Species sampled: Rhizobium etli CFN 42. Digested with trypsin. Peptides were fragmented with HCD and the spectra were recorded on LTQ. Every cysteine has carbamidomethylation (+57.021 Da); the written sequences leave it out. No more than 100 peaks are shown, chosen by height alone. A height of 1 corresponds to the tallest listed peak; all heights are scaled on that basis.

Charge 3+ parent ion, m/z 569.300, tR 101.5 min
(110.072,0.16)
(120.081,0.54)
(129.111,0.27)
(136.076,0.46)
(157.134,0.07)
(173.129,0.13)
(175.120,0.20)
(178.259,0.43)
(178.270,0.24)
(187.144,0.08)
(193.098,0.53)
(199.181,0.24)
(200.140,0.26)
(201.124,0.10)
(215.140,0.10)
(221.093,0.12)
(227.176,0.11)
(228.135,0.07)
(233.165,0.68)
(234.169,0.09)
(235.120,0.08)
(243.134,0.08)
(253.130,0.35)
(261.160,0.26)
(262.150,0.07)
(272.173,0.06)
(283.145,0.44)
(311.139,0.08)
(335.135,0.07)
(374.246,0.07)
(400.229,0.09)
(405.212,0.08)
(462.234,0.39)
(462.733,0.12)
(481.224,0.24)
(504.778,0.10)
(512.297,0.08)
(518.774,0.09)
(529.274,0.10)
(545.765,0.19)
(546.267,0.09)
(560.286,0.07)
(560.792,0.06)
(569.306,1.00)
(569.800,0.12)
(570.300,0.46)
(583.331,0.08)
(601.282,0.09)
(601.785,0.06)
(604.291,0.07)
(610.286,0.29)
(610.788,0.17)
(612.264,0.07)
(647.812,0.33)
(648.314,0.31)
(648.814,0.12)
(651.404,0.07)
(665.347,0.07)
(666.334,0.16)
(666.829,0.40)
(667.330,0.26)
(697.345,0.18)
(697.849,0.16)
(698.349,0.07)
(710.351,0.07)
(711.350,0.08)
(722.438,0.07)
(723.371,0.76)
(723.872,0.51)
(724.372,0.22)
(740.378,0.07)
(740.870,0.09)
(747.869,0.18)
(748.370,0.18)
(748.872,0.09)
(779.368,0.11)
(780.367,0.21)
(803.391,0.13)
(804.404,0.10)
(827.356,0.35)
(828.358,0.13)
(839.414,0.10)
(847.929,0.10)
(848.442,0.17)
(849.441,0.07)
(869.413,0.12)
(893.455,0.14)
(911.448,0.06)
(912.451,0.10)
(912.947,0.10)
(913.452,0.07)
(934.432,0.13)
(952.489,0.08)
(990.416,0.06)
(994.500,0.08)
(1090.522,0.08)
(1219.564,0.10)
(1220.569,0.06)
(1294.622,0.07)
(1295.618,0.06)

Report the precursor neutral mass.
1704.878 Da, obtained as 3 × (m/z − 1.00728).

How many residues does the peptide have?
Peptide length = 14 residues.

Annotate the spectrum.
mz,ion
175.120,y1 +R
272.173,y2 +P
400.229,y3 +Q
529.274,y4 +E
666.334,y5 +H
803.391,y6 +H
934.432,y7 +M
1090.522,y9 +GV
545.765,y9++
1219.564,y10 +E
610.286,y10++
666.829,y11++ +I
723.371,y12++ +L
261.160,b2 +FI
374.246,b3 +L
601.282,y10-H2O++
233.165,a2
110.072,H immonium
120.081,F immonium
234.169,a2 isotope
546.267,y9++ isotope
601.785,y10-H2O++ isotope
610.788,y10++ isotope
667.330,y11++ isotope
723.872,y12++ isotope
724.372,y12++ 2nd isotope
1220.569,y10 isotope

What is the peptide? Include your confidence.
FILIEGVMHHEQPR
Conf.: 0.99
Other contenders: none in contention

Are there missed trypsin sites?
The peptide contains none.

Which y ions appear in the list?
y1, y2, y3, y4, y5, y6, y7, y9, y10, y11 and y12.

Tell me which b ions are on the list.
b2 and b3.

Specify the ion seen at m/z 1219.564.
Ion: y10. m/z: 1219.564. Corresponds to the last 10 residues (EGVMHHEQPR), charge 1+.